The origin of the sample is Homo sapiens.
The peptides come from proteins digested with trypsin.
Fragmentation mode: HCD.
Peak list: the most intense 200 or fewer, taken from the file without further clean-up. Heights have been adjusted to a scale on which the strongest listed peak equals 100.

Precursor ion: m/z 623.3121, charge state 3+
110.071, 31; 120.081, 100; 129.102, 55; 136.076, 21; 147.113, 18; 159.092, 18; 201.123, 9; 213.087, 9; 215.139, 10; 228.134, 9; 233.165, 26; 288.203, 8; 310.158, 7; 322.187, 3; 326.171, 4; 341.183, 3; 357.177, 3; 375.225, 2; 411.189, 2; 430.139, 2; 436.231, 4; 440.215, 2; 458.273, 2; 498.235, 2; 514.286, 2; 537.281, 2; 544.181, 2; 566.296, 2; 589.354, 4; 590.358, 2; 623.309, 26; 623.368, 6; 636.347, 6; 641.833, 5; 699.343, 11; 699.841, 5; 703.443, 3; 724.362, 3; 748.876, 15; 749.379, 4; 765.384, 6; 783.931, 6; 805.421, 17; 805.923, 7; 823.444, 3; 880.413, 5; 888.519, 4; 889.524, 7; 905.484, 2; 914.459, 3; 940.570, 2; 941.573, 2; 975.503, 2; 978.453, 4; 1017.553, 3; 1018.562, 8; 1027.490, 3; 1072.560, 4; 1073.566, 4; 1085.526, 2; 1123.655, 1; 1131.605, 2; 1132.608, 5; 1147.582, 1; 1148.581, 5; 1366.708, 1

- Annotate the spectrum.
  120.081 is imm(F); 623.309 is precursor 3+; 805.421 is y13 2+; 748.876 is y12 2+; 699.343 is y11 2+; 310.158 is y5-NH3 2+; 805.923 is y13 2+ iso1; 765.384 is y6; 636.347 is y5; 699.841 is y11 2+ iso1; 880.413 is y7; 641.833 is y10 2+; 749.379 is y12 2+ iso1; 436.231 is y3; 724.362 is b6-H2O; 823.444 is b7-H2O; 1027.490 is y8; 322.187 is y2; 1085.526 is b9-H2O; 537.281 is y13 3+

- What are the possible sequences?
  EELVDRVFDESLNFR
Estimated probability: 0.99